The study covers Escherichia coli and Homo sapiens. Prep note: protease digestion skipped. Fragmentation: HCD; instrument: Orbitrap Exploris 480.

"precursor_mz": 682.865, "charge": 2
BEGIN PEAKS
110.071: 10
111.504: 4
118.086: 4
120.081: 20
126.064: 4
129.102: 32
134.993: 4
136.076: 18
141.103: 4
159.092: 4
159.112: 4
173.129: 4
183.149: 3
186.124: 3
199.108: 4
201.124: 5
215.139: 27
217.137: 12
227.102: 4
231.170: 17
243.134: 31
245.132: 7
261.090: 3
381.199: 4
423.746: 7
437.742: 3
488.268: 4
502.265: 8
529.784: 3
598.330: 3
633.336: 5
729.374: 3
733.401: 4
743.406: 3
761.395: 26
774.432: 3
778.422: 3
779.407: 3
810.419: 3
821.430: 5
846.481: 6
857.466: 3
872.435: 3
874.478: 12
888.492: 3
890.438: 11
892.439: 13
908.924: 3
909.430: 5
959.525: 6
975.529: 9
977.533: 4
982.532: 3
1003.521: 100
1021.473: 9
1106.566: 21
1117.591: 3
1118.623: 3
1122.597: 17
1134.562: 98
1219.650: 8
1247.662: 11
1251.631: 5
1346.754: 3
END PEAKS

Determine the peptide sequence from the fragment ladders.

Since the precursor at m/z 682.865 has charge 2+, its neutral mass is 1363.715 Da.

y ladder from the C-terminus, baseline water + proton = 19.018:
y1 118.086: +99.068 = V
y2 231.170: +113.084 = L/I
y(n) 888.492: +657.322 = an unresolved gap
y(n) 1122.597: +234.105 = a mass that would fit A + Y, or F + S, or H + P
y(n) 1251.631: +129.034 = E
Beyond the last y ion, up to the whole peptide (MH+): 113.09 = L/I

Here is the b series, read from the N-terminus and starting from a proton (1.007):
b2 243.134: +242.127 = a mass that would fit E + L/I, or K + N
b(n) 633.336: +390.202 = an unresolved gap
b(n) 761.395: +128.059 = Q
b(n) 874.478: +113.083 = L/I
b(n) 1003.521: +129.043 = E
b(n) 1134.562: +131.041 = M
From the last b ion to the whole peptide (MH+ - H2O): 212.15 = a mass that would fit L/I + V

Across the two ladders, b 633.336 to the complement of y 888.492: 156.10 = R

The steps fix LE[234.105]RQLEMLV, where a mass stands for residues that they leave open. L = Leu or Ile.

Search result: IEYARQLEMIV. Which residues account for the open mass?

Gap 234.105 -> YA (234.100)
The whole peptide comes to 1363.717 Da, against 1363.715 measured.

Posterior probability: 99%
Peak annotations: 118.086 (y1); 136.076 (immonium Y); 215.139 (a2); 217.137 (int MI-CO); 231.170 (y2); 243.134 (b2); 245.132 (int MI); 261.090 (int EM); 381.199 (b6(2+)); 437.742 (b7(2+)); 502.265 (b8(2+)); 633.336 (b5); 733.401 (a6); 761.395 (b6); 846.481 (a7); 874.478 (b7); 888.492 (y7); 975.529 (a8); 1003.521 (b8); 1106.566 (a9); 1122.597 (y9); 1134.562 (b9); 1251.631 (y10)